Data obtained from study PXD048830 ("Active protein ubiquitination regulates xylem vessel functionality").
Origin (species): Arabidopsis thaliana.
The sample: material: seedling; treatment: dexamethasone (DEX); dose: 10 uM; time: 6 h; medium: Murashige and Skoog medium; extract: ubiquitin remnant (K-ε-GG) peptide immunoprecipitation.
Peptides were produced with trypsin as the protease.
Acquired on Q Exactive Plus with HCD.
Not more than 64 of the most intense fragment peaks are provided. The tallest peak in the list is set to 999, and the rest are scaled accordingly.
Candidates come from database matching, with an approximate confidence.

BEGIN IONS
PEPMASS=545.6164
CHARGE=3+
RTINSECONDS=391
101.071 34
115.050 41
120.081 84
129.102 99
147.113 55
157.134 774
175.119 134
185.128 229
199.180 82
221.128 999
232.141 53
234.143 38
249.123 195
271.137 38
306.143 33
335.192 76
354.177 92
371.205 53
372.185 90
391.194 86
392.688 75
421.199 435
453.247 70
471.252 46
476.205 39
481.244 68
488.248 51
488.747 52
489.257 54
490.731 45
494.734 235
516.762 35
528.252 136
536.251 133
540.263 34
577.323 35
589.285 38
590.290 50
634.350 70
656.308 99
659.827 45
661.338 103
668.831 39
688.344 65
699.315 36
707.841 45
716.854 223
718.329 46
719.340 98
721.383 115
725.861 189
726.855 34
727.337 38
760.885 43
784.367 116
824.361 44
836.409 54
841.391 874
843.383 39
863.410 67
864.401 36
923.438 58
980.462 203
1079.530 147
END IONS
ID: AIEK(gg)VGSDSGK(gg)TSK
Conf.: probable, 90%
Modifications: a diglycine remnant of ubiquitin on K4 and a diglycine remnant of ubiquitin on K11
Precursor error: +0.1 ppm
Cleavages seen: 12 of 13
Species: Arabidopsis thaliana
Neutral mass: 1633.827 Da
Order not shown by the fragments: A1-I2
Marked peaks:
  147.113 y1
  234.143 y2
  335.192 y3
  577.323 y4
  634.350 y5
  721.383 y6
  836.409 y7
  923.438 y8
  980.462 y9
  490.731 y9++
  1079.530 y10
  540.263 y10++
  661.338 y11++
  725.861 y12++
  185.128 b2
  129.102 y1-H2O
  716.854 y12-H2O++
  157.134 a2
  453.247 internal EK(gg)V-H2O
  471.252 internal EK(gg)V
  488.248 internal SGK(gg)T